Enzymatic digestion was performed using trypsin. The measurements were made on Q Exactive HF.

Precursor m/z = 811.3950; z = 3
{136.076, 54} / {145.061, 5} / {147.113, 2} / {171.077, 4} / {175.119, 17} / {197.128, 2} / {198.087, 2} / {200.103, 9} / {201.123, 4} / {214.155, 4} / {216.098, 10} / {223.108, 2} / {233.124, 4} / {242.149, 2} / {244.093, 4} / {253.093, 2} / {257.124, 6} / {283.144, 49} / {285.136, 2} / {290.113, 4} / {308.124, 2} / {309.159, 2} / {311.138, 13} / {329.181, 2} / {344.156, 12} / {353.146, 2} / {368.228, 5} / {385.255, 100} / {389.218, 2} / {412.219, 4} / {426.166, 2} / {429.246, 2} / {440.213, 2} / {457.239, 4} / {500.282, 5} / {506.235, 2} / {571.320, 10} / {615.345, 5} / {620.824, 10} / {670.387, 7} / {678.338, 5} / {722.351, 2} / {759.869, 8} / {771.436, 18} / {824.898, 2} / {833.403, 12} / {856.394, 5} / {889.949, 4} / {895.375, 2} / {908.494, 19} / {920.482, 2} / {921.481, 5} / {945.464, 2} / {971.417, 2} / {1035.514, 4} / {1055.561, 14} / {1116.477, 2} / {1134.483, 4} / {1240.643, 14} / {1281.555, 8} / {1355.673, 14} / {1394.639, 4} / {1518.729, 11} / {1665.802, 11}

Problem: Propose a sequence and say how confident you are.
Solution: FYSGAQIFYDGQFHTVADPLR 0.99

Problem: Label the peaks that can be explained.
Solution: imm(Y) 136.076 | int SG 145.061 | y1 175.119 | int SGA-H2O 198.087 | int AQ 200.103 | int TV 201.123 | int QI-CO 214.155 | int SGA 216.098 | int QI 242.149 | int GAQ 257.124 | a2 283.144 | int FH 285.136 | int YSG-H2O 290.113 | int YSG 308.124 | b2 311.138 | int SGAQ 344.156 | y3-NH3 368.228 | y3 385.255 | int QIF 389.218 | int FYD 426.166 | y4 500.282 | y5 571.320 | y11++ 620.824 | y6 670.387 | y12++ 678.338 | y13++ 759.869 | y7 771.436 | y14-NH3++ 824.898 | y14++ 833.403 | y15++ 889.949 | y8 908.494 | y16-NH3++ 945.464 | y9 1055.561 | y11 1240.643 | y12 1355.673 | y13 1518.729 | y14 1665.802
Probable second peptide in the scan: GADILHDPWFNKDTGFPLTER (3+, m/z 810.40): b3 244.093 | y5 615.345 | b7 722.351 | y8 920.482 | y9 1035.514